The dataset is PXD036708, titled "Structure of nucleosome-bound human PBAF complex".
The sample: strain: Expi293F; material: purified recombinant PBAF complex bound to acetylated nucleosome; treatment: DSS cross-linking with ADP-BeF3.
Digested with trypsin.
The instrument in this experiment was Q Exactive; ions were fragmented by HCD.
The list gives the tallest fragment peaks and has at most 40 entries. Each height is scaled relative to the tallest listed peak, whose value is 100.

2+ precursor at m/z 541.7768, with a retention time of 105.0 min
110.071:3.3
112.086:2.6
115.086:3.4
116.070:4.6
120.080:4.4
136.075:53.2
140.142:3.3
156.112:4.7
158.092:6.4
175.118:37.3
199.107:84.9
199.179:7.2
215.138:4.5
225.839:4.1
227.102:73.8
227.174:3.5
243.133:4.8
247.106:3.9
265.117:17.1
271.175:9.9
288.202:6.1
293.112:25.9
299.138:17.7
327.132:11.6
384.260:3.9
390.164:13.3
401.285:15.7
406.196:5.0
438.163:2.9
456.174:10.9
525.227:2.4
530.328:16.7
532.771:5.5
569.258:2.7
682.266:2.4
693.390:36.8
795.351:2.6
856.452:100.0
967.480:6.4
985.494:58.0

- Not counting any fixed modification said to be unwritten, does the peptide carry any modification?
  No, none.

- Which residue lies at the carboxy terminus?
  Arginine (R)

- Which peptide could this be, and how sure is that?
  * PEYYELIR (confidence 99%)

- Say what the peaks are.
  m/z 112.086: immonium R-NH3
m/z 136.075: immonium Y
m/z 158.092: y1-NH3
m/z 175.118: y1
m/z 199.107: a2
m/z 199.179: internal LI-CO
m/z 215.138: internal EL-CO
m/z 227.102: b2
m/z 227.174: internal LI
m/z 243.133: internal EL
m/z 265.117: internal EY-CO
m/z 271.175: y2-NH3
m/z 288.202: y2
m/z 293.112: internal EY
m/z 299.138: internal YY-CO
m/z 327.132: internal YY
m/z 384.260: y3-NH3
m/z 390.164: b3
m/z 401.285: y3
m/z 406.196: internal YEL
m/z 438.163: internal EYY-H2O
m/z 456.174: internal EYY
m/z 530.328: y4
m/z 532.771: precursor-H2O 2+
m/z 569.258: internal YYEL
m/z 682.266: b5
m/z 693.390: y5
m/z 795.351: b6
m/z 856.452: y6
m/z 967.480: y7-H2O
m/z 985.494: y7